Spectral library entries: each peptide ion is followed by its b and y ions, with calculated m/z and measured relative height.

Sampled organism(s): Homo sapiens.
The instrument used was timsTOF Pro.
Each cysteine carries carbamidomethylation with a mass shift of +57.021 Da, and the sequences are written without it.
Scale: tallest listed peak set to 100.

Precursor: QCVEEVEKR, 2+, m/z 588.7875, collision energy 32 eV
[289.096,18] (b2+); [432.257,40] (y3+); [531.325,71] (y4+); [660.367,100] (y5+)
[789.410,92] (y6+); [874.361,95] (b7+); [888.479,66] (y7+); [1048.509,69] (y8+)

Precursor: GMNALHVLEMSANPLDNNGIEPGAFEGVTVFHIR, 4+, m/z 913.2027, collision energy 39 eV
[487.233,70] (b5+); [572.330,64] (y4+); [624.292,57] (b6+); [715.383,81] (y13++)
[733.350,76] (b14++); [772.446,49] (y6+); [836.445,82] (b8+); [836.446,52] (y15++)
[864.957,100] (y16++); [921.979,65] (y17++); [965.487,45] (b9+); [979.000,71] (y18++)
[1036.513,78] (y19++); [1057.579,53] (y9+); [1093.055,79] (y20++); [1096.528,8] (b10+)
[1141.582,79] (y21++); [1204.647,27] (y10+); [1254.597,50] (b12+); [1368.640,9] (b13+)

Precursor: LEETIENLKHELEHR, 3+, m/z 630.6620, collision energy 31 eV
[243.134,22] (b2+); [312.178,30] (y2+); [372.177,32] (b3+); [473.224,22] (b4+)
[554.305,11] (y4+); [586.308,16] (b5+); [588.318,24] (y9++); [652.839,100] (y10++)
[668.841,34] (b11++); [683.347,19] (y5+); [709.381,24] (y11++); [759.905,89] (y12++)
[820.406,31] (y6+); [824.426,66] (y13++); [858.434,12] (b14++); [888.947,45] (y14++)
[948.501,24] (y7+); [1061.585,30] (y8+); [1175.628,20] (y9+); [1207.632,16] (b10+)
[1304.671,18] (y10+)

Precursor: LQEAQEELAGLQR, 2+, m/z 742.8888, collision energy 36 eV
[242.150,61] (b2+); [371.193,66] (b3+); [416.262,60] (y3+); [442.230,51] (b4+)
[473.283,100] (y4+); [544.320,52] (y5+); [570.288,66] (b5+); [657.404,40] (y6+)
[786.447,45] (y7+); [915.489,100] (y8+); [1043.548,69] (y9+); [1114.585,52] (y10+)
[1243.628,28] (y11+)

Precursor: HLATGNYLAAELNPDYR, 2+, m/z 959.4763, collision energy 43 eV
[251.150,66] (b2+); [338.182,100] (y2+); [480.257,80] (b5+); [550.262,36] (y4+)
[594.299,17] (b6+); [664.305,26] (y5+); [757.363,60] (b7+); [870.447,35] (b8+)
[906.432,36] (y7+); [941.484,72] (b9+); [977.469,38] (y8+); [1012.521,52] (b10+)
[1048.506,36] (y9+); [1141.564,61] (b11+); [1161.590,7] (y10+); [1324.653,37] (y11+)
[1368.691,31] (b13+); [1495.718,27] (y13+)

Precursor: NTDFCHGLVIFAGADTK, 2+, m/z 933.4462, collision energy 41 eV
[248.160,78] (y2+); [491.246,34] (y5+); [562.283,73] (y6+); [709.352,60] (y7+)
[822.436,50] (y8+); [945.388,100] (b8+); [1044.457,23] (b9+); [1503.705,34] (b14+)

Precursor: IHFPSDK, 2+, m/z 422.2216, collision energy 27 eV
[251.150,73] (b2+); [262.140,56] (y2+); [349.172,71] (y3+); [398.219,61] (b3+)
[446.225,78] (y4+); [593.293,72] (y5+); [730.352,100] (y6+)

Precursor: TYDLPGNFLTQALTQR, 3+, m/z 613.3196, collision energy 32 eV
[380.145,100] (b3+); [404.225,75] (y3+); [493.229,50] (b4+); [517.309,42] (y4+)
[588.346,56] (y5+); [817.453,63] (y7+); [908.415,58] (b8+)

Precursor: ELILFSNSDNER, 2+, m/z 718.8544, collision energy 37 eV
[243.134,24] (b2+); [356.218,37] (b3+); [418.204,55] (y3+); [469.302,21] (b4+)
[533.231,28] (y4+); [616.370,23] (b5+); [620.263,22] (y5+); [734.306,29] (y6+)
[821.338,100] (y7+); [968.407,80] (y8+); [1081.491,60] (y9+); [1194.575,28] (y10+)

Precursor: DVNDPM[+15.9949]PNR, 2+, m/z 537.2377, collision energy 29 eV
[329.146,72] (b3+); [444.173,34] (b4+); [541.225,91] (b5+); [630.303,100] (y5+)
[745.330,64] (y6+); [859.373,78] (y7+)

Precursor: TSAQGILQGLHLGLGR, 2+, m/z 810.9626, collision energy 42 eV
[388.183,58] (b4+); [402.246,65] (y4+); [445.204,60] (b5+); [515.330,27] (y5+)
[558.288,22] (b6+); [652.389,12] (y6+); [671.372,57] (b7+); [765.473,14] (y7+)
[799.431,27] (b8+); [822.494,100] (y8+); [856.452,28] (b9+); [950.553,27] (y9+)
[969.536,20] (b10+); [1063.637,27] (y10+); [1176.721,30] (y11+); [1219.679,26] (b12+)
[1233.743,25] (y12+); [1276.701,19] (b13+); [1361.801,27] (y13+)

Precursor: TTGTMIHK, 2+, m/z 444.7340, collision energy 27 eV
[284.172,49] (y2+); [397.256,30] (y3+); [528.296,50] (y4+); [629.344,62] (y5+)
[686.365,100] (y6+); [787.413,71] (y7+)

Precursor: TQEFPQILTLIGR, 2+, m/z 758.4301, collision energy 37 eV
[230.114,5] (b2+); [232.140,8] (y2+); [345.224,7] (y3+); [359.156,41] (b3+)
[458.309,10] (y4+); [506.225,28] (b4+); [559.356,18] (y5+); [603.277,4] (b5+)
[672.440,29] (y6+); [731.336,6] (b6+); [785.524,24] (y7+); [844.420,6] (b7+)
[913.583,19] (y8+); [957.504,6] (b8+); [1010.636,100] (y9+); [1058.552,5] (b9+)
[1157.704,10] (y10+); [1171.636,4] (b10+); [1284.720,6] (b11+); [1286.747,13] (y11+)

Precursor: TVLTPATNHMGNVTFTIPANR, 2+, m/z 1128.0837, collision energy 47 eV
[201.123,12] (b2+); [289.162,100] (y2+); [457.252,79] (y4+); [570.336,11] (y5+)
[919.500,80] (y8+); [1189.632,29] (y11+)